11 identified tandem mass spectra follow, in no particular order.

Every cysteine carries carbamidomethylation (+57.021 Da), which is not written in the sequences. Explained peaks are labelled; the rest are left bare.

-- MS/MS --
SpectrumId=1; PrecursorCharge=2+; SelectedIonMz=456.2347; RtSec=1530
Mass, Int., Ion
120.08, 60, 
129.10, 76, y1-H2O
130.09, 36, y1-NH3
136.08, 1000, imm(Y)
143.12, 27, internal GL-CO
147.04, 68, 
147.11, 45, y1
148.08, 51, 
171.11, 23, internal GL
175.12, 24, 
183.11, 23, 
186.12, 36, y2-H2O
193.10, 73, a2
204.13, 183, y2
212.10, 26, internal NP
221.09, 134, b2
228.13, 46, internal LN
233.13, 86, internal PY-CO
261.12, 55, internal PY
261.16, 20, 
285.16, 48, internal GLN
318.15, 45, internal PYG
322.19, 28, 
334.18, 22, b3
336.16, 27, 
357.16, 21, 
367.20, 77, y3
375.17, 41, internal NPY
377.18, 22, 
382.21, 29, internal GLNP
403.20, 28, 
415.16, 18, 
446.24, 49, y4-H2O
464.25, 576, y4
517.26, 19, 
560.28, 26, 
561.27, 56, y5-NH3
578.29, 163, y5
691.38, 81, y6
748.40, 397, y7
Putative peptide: YGLNPYGK (0.99)
Calculated mass: 910.4549 Da; Observed mass: 910.455 Da

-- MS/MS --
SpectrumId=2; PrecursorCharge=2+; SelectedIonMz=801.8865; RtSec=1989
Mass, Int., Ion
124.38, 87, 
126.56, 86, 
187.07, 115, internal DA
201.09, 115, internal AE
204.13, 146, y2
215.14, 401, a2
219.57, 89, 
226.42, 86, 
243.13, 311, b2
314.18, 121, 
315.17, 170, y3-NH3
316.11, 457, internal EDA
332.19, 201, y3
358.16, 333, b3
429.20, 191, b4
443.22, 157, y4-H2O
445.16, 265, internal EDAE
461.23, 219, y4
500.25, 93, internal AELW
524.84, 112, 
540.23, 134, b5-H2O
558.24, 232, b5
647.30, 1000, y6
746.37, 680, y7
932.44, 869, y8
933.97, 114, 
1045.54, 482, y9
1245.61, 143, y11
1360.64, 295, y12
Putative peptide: IEDAELWVGEEQGK (0.99)
Calculated mass: 1601.7573 Da; Observed mass: 1601.758 Da

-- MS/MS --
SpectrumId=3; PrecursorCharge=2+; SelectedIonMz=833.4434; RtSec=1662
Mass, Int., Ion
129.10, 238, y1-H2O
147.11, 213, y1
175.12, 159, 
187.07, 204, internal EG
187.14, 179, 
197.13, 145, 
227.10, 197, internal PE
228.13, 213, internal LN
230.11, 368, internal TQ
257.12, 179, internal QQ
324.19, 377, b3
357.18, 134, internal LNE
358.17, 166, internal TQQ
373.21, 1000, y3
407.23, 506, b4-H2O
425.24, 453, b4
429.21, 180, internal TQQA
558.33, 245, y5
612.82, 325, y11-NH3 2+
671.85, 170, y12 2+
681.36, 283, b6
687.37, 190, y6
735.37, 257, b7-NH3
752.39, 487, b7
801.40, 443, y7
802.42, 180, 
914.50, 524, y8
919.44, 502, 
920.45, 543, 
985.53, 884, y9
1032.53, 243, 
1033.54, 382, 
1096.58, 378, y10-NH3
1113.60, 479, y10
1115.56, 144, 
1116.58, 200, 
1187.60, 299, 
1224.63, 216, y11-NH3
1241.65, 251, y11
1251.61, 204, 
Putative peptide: (pyro)-QVLTQQALNEGKPEK (0.99)
Calculated mass: 1664.8733 Da; Observed mass: 1664.872 Da

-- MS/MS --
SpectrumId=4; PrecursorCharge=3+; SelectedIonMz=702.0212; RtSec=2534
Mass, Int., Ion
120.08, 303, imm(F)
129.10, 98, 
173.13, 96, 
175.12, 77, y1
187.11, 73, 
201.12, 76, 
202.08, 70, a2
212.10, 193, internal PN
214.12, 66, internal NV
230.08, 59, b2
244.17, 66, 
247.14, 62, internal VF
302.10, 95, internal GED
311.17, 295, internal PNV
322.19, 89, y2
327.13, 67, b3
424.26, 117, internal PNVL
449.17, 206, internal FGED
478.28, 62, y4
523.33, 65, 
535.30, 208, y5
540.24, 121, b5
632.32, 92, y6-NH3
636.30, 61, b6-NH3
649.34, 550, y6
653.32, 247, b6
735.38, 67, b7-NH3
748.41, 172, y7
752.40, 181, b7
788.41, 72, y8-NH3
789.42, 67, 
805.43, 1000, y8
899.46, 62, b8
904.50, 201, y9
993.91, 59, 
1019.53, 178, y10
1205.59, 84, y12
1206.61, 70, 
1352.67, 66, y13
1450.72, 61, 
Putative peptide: NDPNVLVFGEDVGVNGGVFR (0.99)
Calculated mass: 2103.0385 Da; Observed mass: 2103.042 Da

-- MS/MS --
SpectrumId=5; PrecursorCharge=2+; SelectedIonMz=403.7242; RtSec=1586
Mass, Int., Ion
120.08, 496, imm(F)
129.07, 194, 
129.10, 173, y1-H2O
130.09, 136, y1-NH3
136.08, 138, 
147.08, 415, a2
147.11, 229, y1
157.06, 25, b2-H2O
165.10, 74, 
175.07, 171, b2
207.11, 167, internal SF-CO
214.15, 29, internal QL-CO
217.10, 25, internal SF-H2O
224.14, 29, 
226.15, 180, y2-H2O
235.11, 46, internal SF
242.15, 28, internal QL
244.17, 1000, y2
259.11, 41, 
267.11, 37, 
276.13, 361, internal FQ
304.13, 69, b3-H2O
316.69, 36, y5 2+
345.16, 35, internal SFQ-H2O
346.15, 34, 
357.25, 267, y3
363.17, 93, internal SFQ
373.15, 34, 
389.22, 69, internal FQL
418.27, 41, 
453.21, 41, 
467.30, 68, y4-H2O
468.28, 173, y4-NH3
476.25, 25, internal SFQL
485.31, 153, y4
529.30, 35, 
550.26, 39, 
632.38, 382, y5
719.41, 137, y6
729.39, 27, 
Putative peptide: SSFQLPK (0.99)
Calculated mass: 805.4334 Da; Observed mass: 805.434 Da

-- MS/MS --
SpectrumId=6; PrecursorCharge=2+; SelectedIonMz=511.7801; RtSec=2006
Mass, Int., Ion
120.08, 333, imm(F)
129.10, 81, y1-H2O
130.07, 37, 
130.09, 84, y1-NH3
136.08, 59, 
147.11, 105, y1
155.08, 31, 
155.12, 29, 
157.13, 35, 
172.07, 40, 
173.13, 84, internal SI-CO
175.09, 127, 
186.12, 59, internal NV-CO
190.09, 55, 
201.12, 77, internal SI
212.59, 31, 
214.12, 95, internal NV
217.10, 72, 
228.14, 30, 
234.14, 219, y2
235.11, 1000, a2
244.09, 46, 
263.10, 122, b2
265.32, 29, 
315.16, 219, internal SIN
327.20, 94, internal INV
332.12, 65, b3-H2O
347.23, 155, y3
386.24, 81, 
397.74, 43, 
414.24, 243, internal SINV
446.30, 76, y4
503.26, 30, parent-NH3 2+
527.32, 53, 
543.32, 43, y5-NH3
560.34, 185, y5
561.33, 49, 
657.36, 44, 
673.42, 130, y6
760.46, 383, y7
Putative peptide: DFSINVISK (0.99)
Calculated mass: 1021.5444 Da; Observed mass: 1021.546 Da

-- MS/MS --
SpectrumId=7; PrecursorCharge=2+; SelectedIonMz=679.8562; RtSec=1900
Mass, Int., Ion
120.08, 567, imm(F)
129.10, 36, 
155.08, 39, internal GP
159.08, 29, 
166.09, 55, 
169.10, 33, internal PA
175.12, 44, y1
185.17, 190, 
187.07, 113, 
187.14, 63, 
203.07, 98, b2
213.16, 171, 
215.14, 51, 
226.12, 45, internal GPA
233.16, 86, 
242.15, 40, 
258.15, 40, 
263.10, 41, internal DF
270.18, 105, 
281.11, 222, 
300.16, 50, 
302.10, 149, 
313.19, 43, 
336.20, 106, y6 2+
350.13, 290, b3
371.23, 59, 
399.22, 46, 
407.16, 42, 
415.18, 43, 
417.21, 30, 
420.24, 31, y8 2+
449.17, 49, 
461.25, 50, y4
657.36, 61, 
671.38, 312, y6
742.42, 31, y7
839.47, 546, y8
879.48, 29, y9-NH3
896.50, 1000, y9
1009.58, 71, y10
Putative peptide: SDFIGPAPLSQAR (0.99)
Calculated mass: 1357.6990 Da; Observed mass: 1357.698 Da

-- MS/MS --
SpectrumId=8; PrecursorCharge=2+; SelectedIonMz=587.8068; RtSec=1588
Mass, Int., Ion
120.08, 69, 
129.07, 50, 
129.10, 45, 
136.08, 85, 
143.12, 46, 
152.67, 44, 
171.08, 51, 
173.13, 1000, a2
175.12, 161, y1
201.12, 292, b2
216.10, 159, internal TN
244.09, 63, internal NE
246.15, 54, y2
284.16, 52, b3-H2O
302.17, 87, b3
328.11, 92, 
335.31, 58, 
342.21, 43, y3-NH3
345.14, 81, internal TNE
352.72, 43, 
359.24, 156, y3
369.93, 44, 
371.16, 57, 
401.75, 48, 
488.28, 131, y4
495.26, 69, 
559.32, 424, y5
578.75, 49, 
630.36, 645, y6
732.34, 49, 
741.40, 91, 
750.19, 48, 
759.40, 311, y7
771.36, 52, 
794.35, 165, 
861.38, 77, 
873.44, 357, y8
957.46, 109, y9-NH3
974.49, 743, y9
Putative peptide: SITNEAAEIAR (0.99)
Calculated mass: 1173.5990 Da; Observed mass: 1173.599 Da

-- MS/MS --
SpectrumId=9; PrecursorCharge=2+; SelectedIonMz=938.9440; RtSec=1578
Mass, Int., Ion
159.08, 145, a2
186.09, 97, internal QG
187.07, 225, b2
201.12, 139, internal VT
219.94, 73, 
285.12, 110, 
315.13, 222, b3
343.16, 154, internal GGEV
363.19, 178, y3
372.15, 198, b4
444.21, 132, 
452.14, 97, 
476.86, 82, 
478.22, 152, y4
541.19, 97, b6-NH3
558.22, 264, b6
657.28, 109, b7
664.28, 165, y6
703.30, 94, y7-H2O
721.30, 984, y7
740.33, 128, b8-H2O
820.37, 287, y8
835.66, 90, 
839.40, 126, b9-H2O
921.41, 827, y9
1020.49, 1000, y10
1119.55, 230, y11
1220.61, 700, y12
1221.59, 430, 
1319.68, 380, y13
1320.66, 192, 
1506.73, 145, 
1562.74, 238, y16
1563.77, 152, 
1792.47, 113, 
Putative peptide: DAQGGEVTVVTVGGEDSEK (0.99)
Calculated mass: 1875.8698 Da; Observed mass: 1875.873 Da

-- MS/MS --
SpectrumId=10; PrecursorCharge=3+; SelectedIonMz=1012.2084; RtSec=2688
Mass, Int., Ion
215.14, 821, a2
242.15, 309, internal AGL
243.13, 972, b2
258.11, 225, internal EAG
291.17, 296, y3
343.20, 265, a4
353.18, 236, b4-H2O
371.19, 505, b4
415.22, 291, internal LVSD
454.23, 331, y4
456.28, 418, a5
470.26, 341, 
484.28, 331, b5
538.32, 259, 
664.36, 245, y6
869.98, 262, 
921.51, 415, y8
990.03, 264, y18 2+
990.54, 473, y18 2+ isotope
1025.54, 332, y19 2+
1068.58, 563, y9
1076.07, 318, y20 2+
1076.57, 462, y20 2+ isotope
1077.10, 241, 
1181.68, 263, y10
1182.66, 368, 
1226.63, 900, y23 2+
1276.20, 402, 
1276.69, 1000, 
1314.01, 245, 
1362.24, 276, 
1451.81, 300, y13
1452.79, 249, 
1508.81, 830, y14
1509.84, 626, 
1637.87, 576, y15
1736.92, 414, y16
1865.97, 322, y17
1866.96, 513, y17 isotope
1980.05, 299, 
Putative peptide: LEAGLVSDVTALEVEGGNVIFTRPIYSGK (0.99)
Calculated mass: 3033.6023 Da; Observed mass: 3033.603 Da

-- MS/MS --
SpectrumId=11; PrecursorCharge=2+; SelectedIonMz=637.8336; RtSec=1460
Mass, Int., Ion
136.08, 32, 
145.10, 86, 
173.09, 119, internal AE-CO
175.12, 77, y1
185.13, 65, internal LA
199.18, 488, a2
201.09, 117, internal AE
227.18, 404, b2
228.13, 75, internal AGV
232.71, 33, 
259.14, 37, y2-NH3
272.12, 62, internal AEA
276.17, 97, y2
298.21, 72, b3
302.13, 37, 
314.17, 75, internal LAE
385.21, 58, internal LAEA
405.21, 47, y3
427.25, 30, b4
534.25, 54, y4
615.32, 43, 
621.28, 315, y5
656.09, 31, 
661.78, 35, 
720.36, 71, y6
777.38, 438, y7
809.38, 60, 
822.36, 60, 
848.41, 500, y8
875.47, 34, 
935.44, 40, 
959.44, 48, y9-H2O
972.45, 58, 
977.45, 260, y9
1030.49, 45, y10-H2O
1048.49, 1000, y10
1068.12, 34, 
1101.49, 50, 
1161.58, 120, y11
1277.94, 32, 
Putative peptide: ILAEAGVSEETR (0.99)
Calculated mass: 1273.6514 Da; Observed mass: 1273.653 Da

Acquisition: The digestion used trypsin. Instrument and fragmentation method: Q Exactive HF, HCD.